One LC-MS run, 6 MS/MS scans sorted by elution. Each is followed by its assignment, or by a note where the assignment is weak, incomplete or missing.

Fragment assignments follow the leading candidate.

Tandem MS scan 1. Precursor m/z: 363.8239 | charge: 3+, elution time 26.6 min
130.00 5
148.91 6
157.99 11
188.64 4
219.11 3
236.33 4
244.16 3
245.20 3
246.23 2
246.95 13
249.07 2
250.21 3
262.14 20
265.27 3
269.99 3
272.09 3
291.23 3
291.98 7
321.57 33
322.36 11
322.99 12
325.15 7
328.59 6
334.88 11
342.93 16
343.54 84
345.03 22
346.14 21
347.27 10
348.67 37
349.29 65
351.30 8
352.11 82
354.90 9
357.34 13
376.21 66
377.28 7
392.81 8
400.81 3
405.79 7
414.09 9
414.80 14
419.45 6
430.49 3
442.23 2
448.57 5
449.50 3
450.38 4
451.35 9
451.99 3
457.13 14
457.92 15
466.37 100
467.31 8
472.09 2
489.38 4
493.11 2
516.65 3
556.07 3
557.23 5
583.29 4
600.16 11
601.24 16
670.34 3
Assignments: 262.14 y2 | 376.21 y3 | 489.38 y4 | 321.57 y5(2+) | 451.35 y7(2+) | 601.24 b5 | 414.80 b7(2+) | 244.16 y2-H2O | 348.67 b6-H2O(2+) | 377.28 y3 M+1
Interpretation: STMQELNSR + an aluminium ion in place of three protons (+23.958 Da) (site open), probability 90%
Protein match: Keratin, type I cytoskeletal 9 (KRT9, P35527)

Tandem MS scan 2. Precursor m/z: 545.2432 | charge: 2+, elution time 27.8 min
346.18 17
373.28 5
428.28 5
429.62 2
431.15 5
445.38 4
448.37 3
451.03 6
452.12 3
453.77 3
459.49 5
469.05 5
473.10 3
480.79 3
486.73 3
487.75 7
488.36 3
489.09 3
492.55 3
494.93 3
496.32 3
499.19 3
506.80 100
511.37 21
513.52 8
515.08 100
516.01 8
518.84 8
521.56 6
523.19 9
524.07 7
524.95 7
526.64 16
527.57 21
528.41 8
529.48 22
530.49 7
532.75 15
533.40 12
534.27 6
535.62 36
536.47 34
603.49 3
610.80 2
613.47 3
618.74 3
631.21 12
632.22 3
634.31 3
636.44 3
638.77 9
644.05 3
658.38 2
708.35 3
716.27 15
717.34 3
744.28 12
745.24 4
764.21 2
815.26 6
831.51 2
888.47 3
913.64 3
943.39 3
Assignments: 631.21 b5 | 744.28 b6 | 815.26 b7 | 943.39 b8 | 716.27 a6 | 346.18 y3 or b3-NH3 | 632.22 b5 M+1 | 745.24 b6 M+1
Interpretation: AQYEDIAQK plus an aluminium ion in place of three protons (+23.958 Da), site not determined, probability 40%

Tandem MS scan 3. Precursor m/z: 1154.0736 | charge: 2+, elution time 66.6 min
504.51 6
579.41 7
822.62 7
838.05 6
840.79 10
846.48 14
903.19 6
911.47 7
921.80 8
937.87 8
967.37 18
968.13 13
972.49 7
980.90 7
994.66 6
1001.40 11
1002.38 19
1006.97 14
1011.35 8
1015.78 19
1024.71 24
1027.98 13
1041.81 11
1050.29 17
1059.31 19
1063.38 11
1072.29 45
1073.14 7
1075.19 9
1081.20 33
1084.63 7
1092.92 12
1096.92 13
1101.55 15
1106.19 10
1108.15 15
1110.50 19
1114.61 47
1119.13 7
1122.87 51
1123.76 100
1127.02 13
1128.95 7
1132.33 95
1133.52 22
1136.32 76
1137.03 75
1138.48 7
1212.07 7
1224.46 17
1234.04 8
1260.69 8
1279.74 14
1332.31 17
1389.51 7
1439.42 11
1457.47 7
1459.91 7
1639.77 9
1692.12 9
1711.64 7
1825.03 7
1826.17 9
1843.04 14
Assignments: no ion series assigned
Interpretation: unknown

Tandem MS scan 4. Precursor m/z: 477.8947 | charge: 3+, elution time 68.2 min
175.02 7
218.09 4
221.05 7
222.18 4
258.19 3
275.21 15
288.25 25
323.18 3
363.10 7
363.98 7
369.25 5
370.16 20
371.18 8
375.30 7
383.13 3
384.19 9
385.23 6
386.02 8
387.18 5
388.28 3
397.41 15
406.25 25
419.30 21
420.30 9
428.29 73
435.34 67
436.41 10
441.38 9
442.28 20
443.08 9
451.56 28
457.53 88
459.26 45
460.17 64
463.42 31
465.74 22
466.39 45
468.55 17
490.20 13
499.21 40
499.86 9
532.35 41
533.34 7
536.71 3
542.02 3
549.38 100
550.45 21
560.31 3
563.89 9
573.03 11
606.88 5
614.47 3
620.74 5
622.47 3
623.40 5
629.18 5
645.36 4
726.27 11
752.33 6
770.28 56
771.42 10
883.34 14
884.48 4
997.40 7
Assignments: 175.02 y1 | 288.25 y2 | 435.34 y3 | 549.38 y4 | 275.21 y4(2+) | 465.74 y7(2+) | 770.28 b7 | 386.02 b7(2+) | 883.34 b8 | 442.28 b8(2+) | 997.40 b9 | 499.21 b9(2+) | 532.35 y4-NH3 | 614.47 y10-H2O(2+) | 752.33 b7-H2O | 490.20 b9-H2O(2+) | 563.89 b10-H2O(2+) or y9-H2O(2+) | 573.03 y9(2+) or b10(2+) | 436.41 y3 M+1 | 533.34 y4-NH3 M+1 | 550.45 y4 M+1 | 771.42 b7 M+1 | 884.48 b8 M+1
Interpretation: ADTLTDEINFLR with an aluminium ion in place of three protons (+23.958 Da); the site is not settled, probability 90%

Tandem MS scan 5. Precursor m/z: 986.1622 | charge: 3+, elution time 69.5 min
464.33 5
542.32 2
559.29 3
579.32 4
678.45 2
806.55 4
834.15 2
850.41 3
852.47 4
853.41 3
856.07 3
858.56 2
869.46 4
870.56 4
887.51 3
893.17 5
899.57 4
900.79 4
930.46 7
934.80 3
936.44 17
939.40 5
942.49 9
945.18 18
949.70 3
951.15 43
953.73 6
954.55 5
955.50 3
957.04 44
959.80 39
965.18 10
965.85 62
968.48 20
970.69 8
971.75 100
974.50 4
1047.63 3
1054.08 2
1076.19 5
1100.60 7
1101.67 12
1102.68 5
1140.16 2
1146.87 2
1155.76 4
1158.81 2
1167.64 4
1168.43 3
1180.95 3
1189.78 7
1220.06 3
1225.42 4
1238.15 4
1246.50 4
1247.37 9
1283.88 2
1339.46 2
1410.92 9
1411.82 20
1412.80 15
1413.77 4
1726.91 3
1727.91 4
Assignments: no ion series assigned
Interpretation: no peptide assigned

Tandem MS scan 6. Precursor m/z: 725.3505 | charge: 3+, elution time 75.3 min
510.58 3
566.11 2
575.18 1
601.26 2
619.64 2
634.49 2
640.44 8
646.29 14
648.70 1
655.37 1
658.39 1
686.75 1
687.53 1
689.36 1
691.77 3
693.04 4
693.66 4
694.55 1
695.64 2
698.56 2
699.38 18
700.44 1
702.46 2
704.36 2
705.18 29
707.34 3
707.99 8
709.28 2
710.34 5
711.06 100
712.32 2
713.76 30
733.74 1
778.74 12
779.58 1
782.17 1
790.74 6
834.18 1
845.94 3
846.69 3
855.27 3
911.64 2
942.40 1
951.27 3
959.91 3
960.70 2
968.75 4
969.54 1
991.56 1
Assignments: no ion series assigned
Interpretation: not identified

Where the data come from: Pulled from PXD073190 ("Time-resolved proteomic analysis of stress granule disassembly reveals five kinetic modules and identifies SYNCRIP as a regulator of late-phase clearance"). Organism: Homo sapiens. Sample conditions: strain: HEK293T; material: stress granule cores (cells); genotype: Halo-FLAG-G3BP1 expression; treatment: sodium arsenite stress then recovery, VL1 UV crosslinking; dose: 300 µM arsenite, 30 min; extract: anti-FLAG immunoprecipitation of G3BP1-proximal proteins. The protease here was trypsin. Acquisition details: instrument LTQ Orbitrap, fragmentation CID. The fragment scans are low resolution (about ±0.5 m/z).